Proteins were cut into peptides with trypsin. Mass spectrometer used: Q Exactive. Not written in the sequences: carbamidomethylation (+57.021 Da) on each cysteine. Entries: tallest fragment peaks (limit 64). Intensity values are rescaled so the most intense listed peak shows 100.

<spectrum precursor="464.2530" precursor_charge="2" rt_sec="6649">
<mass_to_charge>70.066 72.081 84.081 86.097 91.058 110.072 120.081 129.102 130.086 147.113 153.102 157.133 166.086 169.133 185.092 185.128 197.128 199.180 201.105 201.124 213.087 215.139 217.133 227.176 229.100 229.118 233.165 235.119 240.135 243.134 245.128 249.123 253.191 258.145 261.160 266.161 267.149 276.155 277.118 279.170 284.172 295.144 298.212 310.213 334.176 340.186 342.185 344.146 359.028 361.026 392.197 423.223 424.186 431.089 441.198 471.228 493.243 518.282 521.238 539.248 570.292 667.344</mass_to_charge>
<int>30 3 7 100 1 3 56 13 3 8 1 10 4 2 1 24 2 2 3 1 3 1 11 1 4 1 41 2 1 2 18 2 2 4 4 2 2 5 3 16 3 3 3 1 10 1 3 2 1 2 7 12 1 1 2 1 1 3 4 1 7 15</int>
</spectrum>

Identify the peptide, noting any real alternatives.
LFPFFEK 98%

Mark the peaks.
mz,ion
70.07,immonium P
84.08,immonium K-NH3
86.10,immonium L/I
120.08,immonium F
129.10,y1-H2O
130.09,y1-NH3
147.11,y1
217.13,internal-FP-CO
233.17,a2
245.13,internal-FP
249.12,internal-FE-CO
258.15,y2-H2O
261.16,b2
267.15,internal-FF-CO
276.16,y2
277.12,internal-FE
295.14,internal-FF
334.18,y5^2
392.20,internal-FPF
423.22,y3
424.19,internal-FFE
521.24,internal-PFFE
570.29,y4
667.34,y5

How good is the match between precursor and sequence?
The calculated m/z equals 464.2524; accordingly, the error equals +1.4 ppm.

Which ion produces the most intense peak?
The ion immonium L/I accounts for m/z 86.097: the immonium ion of leucine or isoleucine.

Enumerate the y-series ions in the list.
y1, y2, y3, y4 and y5.

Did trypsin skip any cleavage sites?
Zero.